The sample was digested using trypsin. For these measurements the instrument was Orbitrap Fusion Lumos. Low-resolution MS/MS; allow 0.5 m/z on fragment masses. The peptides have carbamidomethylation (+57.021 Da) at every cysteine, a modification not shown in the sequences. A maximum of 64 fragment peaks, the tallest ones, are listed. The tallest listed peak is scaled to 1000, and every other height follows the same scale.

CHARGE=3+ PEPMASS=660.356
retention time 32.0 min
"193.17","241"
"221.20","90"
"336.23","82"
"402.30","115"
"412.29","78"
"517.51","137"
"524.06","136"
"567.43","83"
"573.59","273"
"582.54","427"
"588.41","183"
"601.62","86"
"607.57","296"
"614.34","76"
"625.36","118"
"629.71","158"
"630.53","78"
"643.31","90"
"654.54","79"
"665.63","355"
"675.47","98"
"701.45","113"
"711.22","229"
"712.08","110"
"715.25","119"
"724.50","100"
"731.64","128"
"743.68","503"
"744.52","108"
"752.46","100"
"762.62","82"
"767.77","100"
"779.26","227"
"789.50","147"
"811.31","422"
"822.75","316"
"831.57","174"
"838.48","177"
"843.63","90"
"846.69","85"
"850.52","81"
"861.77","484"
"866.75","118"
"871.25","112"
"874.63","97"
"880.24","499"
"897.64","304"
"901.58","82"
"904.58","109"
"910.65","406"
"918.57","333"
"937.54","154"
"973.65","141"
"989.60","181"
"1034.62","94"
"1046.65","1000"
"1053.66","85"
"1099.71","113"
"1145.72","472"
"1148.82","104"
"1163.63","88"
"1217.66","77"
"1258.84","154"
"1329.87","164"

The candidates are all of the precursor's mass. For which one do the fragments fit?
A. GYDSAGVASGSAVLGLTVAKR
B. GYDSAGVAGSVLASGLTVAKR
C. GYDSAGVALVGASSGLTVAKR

C

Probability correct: 99%
Fragment matches:
193.17 → a2
221.20 → b2
336.23 → b3
524.06 → y11++
573.59 → y12++
654.54 → precursor-H2O+++
665.63 → y14++
715.25 → y15++
743.68 → y16++
744.52 → y7
779.26 → y17++
822.75 → y18++
831.57 → y8
880.24 → y19++
901.58 → y9-NH3
918.57 → y9
989.60 → y10
1046.65 → y11
1145.72 → y12
1217.66 → b14-H2O
1258.84 → y13
1329.87 → y14